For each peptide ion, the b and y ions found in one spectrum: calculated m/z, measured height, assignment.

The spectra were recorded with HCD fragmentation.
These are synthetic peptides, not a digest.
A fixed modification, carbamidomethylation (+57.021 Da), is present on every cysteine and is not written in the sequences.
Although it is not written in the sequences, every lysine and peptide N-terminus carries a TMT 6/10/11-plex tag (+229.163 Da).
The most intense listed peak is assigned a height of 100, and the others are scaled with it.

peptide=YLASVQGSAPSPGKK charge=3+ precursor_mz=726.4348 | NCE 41
- 367.270 2 "y2++"
- 376.276 23 "y1"
- 393.234 61 "b1"
- 395.781 2 "y3++"
- 444.308 48 "y4++"
- 487.824 8 "y5++"
- 506.318 50 "b2"
- 536.350 50 "y6++"
- 571.869 12 "y7++"
- 577.355 60 "b3"
- 615.385 4 "y8++"
- 643.895 7 "y9++"
- 664.387 100 "b4"
- 707.925 5 "y10++"
- 757.459 4 "y11++"
- 763.455 42 "b5"
- 790.555 10 "y3"
- 800.975 3 "y12++"
- 836.493 3 "y13++"
- 887.608 64 "y4"
- 891.514 20 "b6"
- 893.035 2 "y14++"
- 901.514 2 "b14++"
- 948.535 16 "b7"
- 974.640 16 "y5"
- 1035.567 18 "b8"
- 1071.693 41 "y6"
- 1106.604 11 "b9"
- 1142.730 7 "y7"
- 1229.762 3 "y8"
- 1286.783 10 "y9"
- 1290.689 2 "b11"
- 1513.910 1 "y11"
- 1600.942 1 "y12"

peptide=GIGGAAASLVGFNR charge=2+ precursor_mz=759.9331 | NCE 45
- 175.119 63 "y1"
- 287.192 100 "b1"
- 289.162 11 "y2"
- 400.276 21 "b2"
- 436.230 5 "y3"
- 457.297 13 "b3"
- 493.252 12 "y4"
- 514.319 21 "b4"
- 585.356 42 "b5"
- 592.320 6 "y5"
- 656.393 37 "b6"
- 705.404 3 "y6"
- 727.430 25 "b7"
- 792.436 3 "y7"
- 814.462 28 "b8"
- 863.473 3 "y8"
- 927.546 6 "b9"
- 934.510 3 "y9"
- 1005.548 1 "y10"
- 1026.615 2 "b10"
- 1062.569 2 "y11"
- 1119.591 5 "y12"
- 1232.675 1 "y13"

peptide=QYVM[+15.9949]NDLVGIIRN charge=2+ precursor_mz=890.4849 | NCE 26
- 289.162 10 "y2"
- 358.229 51 "b1"
- 402.246 13 "y3"
- 521.292 30 "b2"
- 572.352 26 "y5"
- 620.361 29 "b3"
- 671.420 11 "y6"
- 767.396 8 "b4"
- 784.504 100 "y7"
- 824.458 99 "b12++"
- 899.531 7 "y8"
- 996.466 65 "b6"
- 1109.550 6 "b7"
- 1160.609 8 "y10"
- 1208.618 12 "b8"
- 1259.678 8 "y11"
- 1378.724 8 "b10"
- 1422.741 13 "y12"

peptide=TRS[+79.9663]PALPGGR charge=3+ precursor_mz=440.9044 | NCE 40
- 175.119 43 "y1"
- 193.611 17 "y4++"
- 232.140 3 "y2"
- 244.163 69 "b2++"
- 289.162 14 "y3"
- 327.662 28 "b3++"
- 331.218 9 "b1"
- 386.215 100 "y4"
- 411.707 9 "b5++"
- 468.249 4 "b6++"
- 487.319 2 "b2"
- 499.299 20 "y5"
- 570.336 9 "y6"
- 667.389 72 "y7"

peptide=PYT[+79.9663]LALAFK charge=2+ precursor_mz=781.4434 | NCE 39
- 327.223 8 "b1"
- 376.276 100 "y1"
- 490.286 68 "b2"
- 523.344 89 "y2"
- 594.381 94 "y3"
- 707.465 68 "y4"
- 778.502 69 "y5"
- 855.422 8 "b5"
- 891.586 56 "y6"
- 968.506 5 "b6"
- 1039.543 5 "b7"

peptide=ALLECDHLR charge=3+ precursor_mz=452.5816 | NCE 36
- 175.119 24 "y1"
- 213.135 13 "y3++"
- 270.648 4 "y4++"
- 288.203 19 "y2"
- 301.207 46 "b1"
- 350.663 6 "y5++"
- 414.291 100 "b2"
- 425.262 45 "y3"
- 527.375 47 "b3"
- 534.771 1 "b7++"
- 540.289 19 "y4"
- 656.418 19 "b4"
- 700.320 25 "y5"
- 816.449 1 "b5"
- 829.362 15 "y6"
- 931.476 6 "b6"
- 942.446 4 "y7"

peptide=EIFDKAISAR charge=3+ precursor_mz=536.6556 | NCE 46
- 175.119 7 "y1"
- 246.156 2 "y2"
- 333.188 4 "y3"
- 359.213 50 "b1"
- 437.787 45 "y6++"
- 472.297 38 "b2"
- 517.309 20 "y5"
- 568.835 6 "y8++"
- 619.365 16 "b3"
- 625.377 7 "y9++"
- 734.392 100 "b4"
- 874.567 7 "y6"
- 989.594 4 "y7"
- 1136.662 5 "y8"

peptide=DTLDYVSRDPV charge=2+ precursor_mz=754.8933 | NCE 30
- 215.139 10 "y2"
- 330.166 3 "y3"
- 345.197 9 "b1"
- 446.245 3 "b2"
- 559.329 3 "b3"
- 573.299 2 "y5"
- 590.314 11 "b8++"
- 647.827 100 "b9++"
- 672.367 2 "y6"
- 674.356 32 "b4"
- 696.354 2 "b10++"
- 835.431 21 "y7"
- 837.419 5 "b5"
- 936.488 4 "b6"
- 950.458 3 "y8"
- 1023.520 1 "b7"
- 1063.542 2 "y9"
- 1164.589 4 "y10"